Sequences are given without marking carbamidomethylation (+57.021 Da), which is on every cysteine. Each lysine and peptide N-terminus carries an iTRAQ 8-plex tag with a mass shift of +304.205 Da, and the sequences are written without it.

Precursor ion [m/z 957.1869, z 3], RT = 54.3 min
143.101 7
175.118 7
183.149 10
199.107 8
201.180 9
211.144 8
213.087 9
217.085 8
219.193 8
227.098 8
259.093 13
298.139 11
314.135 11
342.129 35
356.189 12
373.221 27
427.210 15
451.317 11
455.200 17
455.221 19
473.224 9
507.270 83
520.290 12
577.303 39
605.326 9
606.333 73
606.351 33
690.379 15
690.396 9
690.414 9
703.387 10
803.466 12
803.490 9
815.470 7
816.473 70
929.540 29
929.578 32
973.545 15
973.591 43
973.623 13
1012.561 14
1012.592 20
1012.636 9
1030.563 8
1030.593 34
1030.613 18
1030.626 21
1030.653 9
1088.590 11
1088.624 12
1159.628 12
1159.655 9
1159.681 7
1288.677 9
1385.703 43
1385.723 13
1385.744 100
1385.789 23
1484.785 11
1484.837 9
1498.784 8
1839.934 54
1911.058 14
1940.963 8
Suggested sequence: SDVPIITPN(deam)ELPEADGLLLGFPTR [60%] or SDVPIITPNELPEADGLLLGFPTR isolated at M+1 [35%]
Deamidation and a 13C precursor both add about 1 Da.
From protein: NAD(P)H dehydrogenase (quinone) (Ahy_A02g005799, A0A445DRP4) | Residues: 59-82
Fragment annotation (best match): 175.118 y1, 183.149 internal PI-CO, 199.107 internal TP, 211.144 internal PI, 213.087 internal PN(deam), 298.139 internal PEA, 314.135 internal TPN(deam), 342.129 internal PN(deam)E, 356.189 y3-NH3, 373.221 y3, 507.270 b2, 520.290 y4, 577.303 y5, 606.333 b3, 690.396 y6, 703.387 b4, 803.466 y7, 816.473 b5, 929.578 b6, 973.591 y9, 1012.592 b7-H2O, 1030.613 b7, 1088.624 y10, 1159.655 y11, 1288.677 y12, 1385.744 y13, 1484.837 b11, 1839.934 y17, 1940.963 y18

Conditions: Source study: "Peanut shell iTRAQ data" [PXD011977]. The origin of the sample is Arachis hypogaea. Experimental condition: run type: fraction series; material: shell; extract: high-pH reversed-phase peptide fraction; itraq channels: mixed treatment conditions. Digestion enzyme: trypsin. These spectra were measured on TripleTOF 5600.